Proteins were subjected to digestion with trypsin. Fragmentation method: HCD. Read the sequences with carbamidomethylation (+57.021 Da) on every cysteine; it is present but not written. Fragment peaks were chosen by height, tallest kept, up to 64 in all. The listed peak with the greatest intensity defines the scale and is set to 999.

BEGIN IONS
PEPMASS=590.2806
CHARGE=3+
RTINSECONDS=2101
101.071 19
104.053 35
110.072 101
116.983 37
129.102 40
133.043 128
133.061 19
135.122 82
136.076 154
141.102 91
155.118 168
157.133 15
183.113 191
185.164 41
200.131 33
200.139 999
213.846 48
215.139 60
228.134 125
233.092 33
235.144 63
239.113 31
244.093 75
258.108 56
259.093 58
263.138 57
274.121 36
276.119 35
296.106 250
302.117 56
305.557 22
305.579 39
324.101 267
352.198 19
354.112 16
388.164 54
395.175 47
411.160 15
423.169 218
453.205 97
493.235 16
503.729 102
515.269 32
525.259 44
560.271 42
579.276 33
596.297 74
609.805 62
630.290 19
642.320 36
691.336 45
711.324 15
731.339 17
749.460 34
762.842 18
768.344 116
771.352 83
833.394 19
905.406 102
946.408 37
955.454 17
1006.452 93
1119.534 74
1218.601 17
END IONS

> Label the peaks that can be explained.
101.071,Q immonium
110.072,H immonium
133.043,C(cam) immonium
136.076,Y immonium
200.139,a2
215.139,int(IT)
228.134,b2
235.144,int(YV-CO)
239.113,int(TH)
244.093,int(DQ)
258.108,y2-H2O
259.093,y2-NH3
263.138,int(YV)
274.121,int(IC)
276.119,y2
296.106,int(CY-CO)
324.101,int(CY)
352.198,int(ITH)
388.164,b3
411.160,int(THGD)
423.169,int(CYV)
453.205,y8++
503.729,y9++
525.259,y4
560.271,y10++
579.276,y5-NH3
596.297,y5
609.805,y11++
691.336,y12++
711.324,y6
762.842,y13-NH3++
768.344,y7
771.352,y13++
905.406,y8
1006.452,y9
1119.534,y10
1218.601,y11

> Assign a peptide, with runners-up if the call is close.
  NICYVITHGDAK[Label:13C(6)]DQE | 0.99